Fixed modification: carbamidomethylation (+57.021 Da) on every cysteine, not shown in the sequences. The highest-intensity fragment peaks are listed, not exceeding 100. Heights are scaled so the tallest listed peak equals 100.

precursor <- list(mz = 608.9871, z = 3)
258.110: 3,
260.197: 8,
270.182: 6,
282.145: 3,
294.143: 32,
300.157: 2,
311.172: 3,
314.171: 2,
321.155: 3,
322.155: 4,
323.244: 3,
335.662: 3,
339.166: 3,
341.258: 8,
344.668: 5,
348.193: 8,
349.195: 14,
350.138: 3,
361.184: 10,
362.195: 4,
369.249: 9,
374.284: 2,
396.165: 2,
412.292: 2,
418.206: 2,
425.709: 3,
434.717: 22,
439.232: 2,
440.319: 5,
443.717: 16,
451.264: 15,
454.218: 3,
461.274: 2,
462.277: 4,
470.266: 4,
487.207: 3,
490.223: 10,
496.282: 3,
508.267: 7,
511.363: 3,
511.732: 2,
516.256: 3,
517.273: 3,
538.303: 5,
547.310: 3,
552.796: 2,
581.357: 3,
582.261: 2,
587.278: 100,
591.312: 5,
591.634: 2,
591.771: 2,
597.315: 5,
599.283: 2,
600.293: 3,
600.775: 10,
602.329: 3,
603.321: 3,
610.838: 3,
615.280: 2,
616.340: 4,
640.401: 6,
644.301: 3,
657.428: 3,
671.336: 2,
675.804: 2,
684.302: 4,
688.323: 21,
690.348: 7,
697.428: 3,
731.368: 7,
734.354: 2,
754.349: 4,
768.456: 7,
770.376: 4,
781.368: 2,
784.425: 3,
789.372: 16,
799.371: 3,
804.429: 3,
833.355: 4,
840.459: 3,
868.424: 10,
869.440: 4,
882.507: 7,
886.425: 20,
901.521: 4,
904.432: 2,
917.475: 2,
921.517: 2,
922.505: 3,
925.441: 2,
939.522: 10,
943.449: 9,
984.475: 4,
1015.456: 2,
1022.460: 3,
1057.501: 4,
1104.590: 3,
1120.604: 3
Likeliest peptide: VKLVAEGANGPTTPEADR, confident
Elemental formula: C77H129N23O28 | Error: +0.9 ppm | Bond coverage: 13 of 17 | Precursor neutral mass: 1823.939 Da
Labelled peaks:
361.184  y3
490.223  y4
587.278  y5
294.143  y5++
688.323  y6
344.668  y6++
789.372  y7
886.425  y8
443.717  y8++
943.449  y9
1057.501  y10
341.258  b3
440.319  b4
511.363  b5
640.401  b6
697.428  b7
768.456  b8
882.507  b9
939.522  b10
470.266  b10++
335.662  y6-H2O++
868.424  y8-H2O
434.717  y8-H2O++
925.441  y9-H2O
684.302  y14-H2O++
734.354  y15-NH3++
323.244  b3-H2O
921.517  b10-H2O
922.505  b10-NH3
1120.604  b12-NH3
610.838  b13-H2O++
603.321  prec-NH3+++
258.110  int(AEG)
282.145  int(VAE-H2O)
300.157  int(VAE)
412.292  int(KLVA)

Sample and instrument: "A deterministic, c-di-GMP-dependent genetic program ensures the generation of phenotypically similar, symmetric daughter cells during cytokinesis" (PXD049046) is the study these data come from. Taxon: Myxococcus xanthus. Experimental condition: material: cells; treatment: biotin 100 µM and cephalexin 35 µg/ml; time: 4 h; medium: 1% CTT liquid medium; extract: streptavidin enrichment of biotinylated proteins, on-bead tryptic digest. Proteolysis was carried out with trypsin. Instrument used: Orbitrap Exploris 480. Fragmentation used: HCD.